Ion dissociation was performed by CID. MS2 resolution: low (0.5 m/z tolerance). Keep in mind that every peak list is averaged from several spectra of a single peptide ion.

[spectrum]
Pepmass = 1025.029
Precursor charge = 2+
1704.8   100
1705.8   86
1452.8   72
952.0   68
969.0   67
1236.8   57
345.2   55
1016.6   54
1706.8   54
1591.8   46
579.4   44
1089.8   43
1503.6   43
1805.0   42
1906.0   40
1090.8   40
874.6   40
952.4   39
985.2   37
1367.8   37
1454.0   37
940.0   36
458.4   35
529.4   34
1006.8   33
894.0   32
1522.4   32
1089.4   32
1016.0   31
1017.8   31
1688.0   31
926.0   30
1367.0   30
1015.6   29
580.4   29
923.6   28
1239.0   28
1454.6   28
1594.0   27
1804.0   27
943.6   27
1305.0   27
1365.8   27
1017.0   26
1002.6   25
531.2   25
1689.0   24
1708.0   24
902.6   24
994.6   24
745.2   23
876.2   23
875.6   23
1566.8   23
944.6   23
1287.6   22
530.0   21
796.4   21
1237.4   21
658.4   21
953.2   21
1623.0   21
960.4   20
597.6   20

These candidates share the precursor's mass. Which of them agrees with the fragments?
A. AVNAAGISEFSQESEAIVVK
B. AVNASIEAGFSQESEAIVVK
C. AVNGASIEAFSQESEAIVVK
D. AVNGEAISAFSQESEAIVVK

The answer is A. Matches among the b and y ions: 19 for A, 15 for B, 16 for C and 16 for D.

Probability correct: 0.99
Fragment matches: y(3) (345.2), y(4) (458.4), y(5) (529.4), y(6) (658.4), y(8) (874.6), y(9) (1002.6), y(10) (1089.8), y(11) (1236.8), y(12) (1365.8), y(13) (1452.8), y(15) (1623.0), y(18)++ (940.0), b(7) (597.6), b(10) (960.4), b(16) (1591.8), b(17) (1704.8), b(18) (1804.0), b(7)-H2O (579.4), b(9)-NH3 (796.4), b(10)-NH3 (943.6), b(13)-NH3 (1287.6), precursor-H2O++ (1016.0), y(8) M+1 (875.6), y(13) M+1 (1454.0), b(17) M+1 (1705.8)